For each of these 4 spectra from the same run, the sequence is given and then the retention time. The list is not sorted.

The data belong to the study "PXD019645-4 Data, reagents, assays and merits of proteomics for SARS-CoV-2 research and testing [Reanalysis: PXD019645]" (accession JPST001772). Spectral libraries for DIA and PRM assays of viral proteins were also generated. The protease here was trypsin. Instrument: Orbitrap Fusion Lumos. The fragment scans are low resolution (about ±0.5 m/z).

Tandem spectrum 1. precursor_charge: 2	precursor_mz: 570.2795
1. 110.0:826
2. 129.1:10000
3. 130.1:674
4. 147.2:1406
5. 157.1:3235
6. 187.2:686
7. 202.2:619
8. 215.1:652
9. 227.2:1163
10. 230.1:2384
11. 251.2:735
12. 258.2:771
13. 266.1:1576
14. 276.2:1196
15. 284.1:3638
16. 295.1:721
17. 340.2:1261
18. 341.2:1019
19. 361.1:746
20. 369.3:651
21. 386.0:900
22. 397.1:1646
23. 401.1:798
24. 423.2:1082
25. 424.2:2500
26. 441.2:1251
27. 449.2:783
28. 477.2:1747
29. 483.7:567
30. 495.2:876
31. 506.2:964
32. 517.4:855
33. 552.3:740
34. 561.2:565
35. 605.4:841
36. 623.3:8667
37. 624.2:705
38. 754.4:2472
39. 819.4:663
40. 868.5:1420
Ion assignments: y1 at 147.2; y2 at 284.1; y3 at 397.1; y5 at 623.3; y6 at 754.4; y7 at 868.5; b2 at 157.1; b4 at 386.0; b5 at 517.4; y2-H2O at 266.1; y5-H2O at 605.4; a2 at 129.1; prec-H2O^2+ at 561.2; immonium H at 110.0; y5 isotope at 624.2
Suggested sequence: GVDNMPELHK - 0.99
Elution time: 5.8 minutes

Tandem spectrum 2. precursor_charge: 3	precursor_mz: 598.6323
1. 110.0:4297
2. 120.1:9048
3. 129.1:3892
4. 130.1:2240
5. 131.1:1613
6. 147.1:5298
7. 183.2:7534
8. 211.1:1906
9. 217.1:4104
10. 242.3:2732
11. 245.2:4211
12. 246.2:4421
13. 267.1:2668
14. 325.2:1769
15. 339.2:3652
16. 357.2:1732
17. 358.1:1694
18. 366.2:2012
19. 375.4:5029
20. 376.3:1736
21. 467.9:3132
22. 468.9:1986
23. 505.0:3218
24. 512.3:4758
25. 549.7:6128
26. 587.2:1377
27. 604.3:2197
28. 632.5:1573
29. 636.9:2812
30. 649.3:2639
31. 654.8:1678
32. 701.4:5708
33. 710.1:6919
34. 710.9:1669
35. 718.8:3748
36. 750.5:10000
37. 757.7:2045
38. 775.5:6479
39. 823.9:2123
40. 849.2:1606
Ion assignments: y1 at 147.1; y2 at 246.2; y4 at 512.3; y5 at 649.3; y5^2+ at 325.2; y6 at 750.5; y11^2+ at 654.8; y12^2+ at 718.8; y14^2+ at 823.9; y14^3+ at 549.7; b2 at 245.2; y1-H2O at 129.1; y3-H2O at 357.2; b12-H2O^2+ at 701.4; a2 at 217.1; immonium H at 110.0; immonium F at 120.1
Suggested sequence: FPLQEENSVTHHEVK - 0.99
Elution time: 5.9 minutes

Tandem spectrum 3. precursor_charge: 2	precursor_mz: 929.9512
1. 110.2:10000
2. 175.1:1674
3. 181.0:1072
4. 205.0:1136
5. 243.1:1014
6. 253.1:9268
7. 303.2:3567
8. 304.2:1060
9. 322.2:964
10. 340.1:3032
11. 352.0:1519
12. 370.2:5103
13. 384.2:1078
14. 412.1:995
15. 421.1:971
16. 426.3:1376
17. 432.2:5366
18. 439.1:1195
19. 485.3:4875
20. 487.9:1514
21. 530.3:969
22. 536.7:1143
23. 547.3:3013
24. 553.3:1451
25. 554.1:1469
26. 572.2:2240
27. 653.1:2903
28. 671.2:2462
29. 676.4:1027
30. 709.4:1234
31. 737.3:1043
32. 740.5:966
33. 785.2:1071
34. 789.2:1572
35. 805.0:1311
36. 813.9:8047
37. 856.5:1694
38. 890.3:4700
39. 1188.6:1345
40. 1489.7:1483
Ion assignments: y1 at 175.1; y2 at 303.2; y3 at 432.2; y4 at 547.3; y5 at 676.4; y6 at 789.2; y7 at 890.3; y10 at 1188.6; y13 at 1489.7; y14^2+ at 813.9; b3 at 370.2; b4 at 485.3; b5 at 572.2; b6 at 671.2; b7 at 785.2; b8 at 856.5; y4-NH3 at 530.3; y14-H2O^2+ at 805.0; b3-H2O at 352.0; b5-H2O at 554.1; b6-H2O at 653.1; a2 at 205.0; immonium H at 110.2
Suggested sequence: TMHDSVNALTLEDEKR - 0.99
Elution time: 6.6 minutes

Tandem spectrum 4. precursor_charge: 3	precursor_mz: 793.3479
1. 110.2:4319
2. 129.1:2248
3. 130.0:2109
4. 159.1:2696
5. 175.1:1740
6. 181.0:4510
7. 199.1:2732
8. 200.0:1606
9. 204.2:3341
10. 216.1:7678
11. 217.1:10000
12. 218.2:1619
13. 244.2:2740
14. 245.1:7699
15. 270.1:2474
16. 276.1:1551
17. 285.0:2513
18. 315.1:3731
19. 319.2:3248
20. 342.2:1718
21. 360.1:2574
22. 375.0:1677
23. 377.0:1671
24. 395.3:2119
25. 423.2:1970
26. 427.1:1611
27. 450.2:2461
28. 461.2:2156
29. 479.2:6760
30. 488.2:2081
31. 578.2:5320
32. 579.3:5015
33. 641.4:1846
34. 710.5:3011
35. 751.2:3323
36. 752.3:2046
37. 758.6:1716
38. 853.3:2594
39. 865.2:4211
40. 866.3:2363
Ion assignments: y1 at 175.1; y2 at 276.1; y4 at 450.2; y7 at 751.2; y8 at 865.2; y13^2+ at 710.5; y16^2+ at 853.3; b2 at 245.1; b3 at 360.1; b4 at 488.2; b3-H2O at 342.2; a2 at 217.1; immonium H at 110.2; immonium W at 159.1; y7 isotope at 752.3; y8 isotope at 866.3
Suggested sequence: DEDQWTALHFAAQNGDESSTR - 0.99
Elution time: 11.1 minutes